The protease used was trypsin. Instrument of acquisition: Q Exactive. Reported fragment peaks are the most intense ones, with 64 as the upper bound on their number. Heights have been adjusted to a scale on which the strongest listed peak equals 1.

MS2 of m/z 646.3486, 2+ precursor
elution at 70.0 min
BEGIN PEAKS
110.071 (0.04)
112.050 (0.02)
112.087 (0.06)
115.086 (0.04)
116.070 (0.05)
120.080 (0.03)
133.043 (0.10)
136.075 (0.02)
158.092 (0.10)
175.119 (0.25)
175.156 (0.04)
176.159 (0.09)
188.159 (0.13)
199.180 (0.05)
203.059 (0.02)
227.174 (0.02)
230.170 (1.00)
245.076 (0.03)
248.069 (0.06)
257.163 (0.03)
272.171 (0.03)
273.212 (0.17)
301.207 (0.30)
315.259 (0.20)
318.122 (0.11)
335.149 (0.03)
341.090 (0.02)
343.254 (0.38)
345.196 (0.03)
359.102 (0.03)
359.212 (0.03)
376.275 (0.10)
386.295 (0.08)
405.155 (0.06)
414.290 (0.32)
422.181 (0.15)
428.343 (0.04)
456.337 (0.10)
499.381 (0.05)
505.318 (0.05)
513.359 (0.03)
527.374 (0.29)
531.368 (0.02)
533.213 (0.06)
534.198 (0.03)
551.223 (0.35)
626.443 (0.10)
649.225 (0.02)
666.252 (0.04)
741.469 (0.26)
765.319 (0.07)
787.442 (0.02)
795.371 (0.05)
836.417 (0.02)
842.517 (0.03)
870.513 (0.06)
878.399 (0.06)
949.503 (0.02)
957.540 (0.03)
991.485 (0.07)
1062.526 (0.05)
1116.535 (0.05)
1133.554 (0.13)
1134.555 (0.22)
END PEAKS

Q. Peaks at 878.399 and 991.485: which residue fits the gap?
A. Peak-to-peak difference 113.086; matches leucine or isoleucine (L/I), residue mass 113.084.

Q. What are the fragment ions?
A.
whole tag: 230.17
y4: 551.22
b2: 414.29
b1: 301.21
b3: 527.37
b5: 741.47
y1: 175.12
a1: 273.21
y3: 422.18
y2-NH3: 318.12
y1-NH3: 158.09
b4: 626.44
immonium C(cam): 133.04
a2: 386.30
y6: 765.32
y8: 991.49
y4-H2O: 533.21
int. SC[Carbamidomethyl]: 248.07
immonium R-NH3: 112.09
y3-NH3: 405.16
b6: 870.51
y7: 878.40
a3: 499.38
int. LI-CO: 199.18
y5: 666.25
int. DE: 245.08
y2: 335.15
a6: 842.52
b7: 957.54
y4-NH3: 534.20
y5-NH3: 649.23
int. LI: 227.17

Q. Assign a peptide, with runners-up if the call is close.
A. [TMT6plex]-ALIVDESC[Carbamidomethyl]R
Confidence in the match: 99%
Lower-ranked matches: n/a

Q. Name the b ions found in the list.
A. b1, b2, b3, b4, b5, b6 and b7.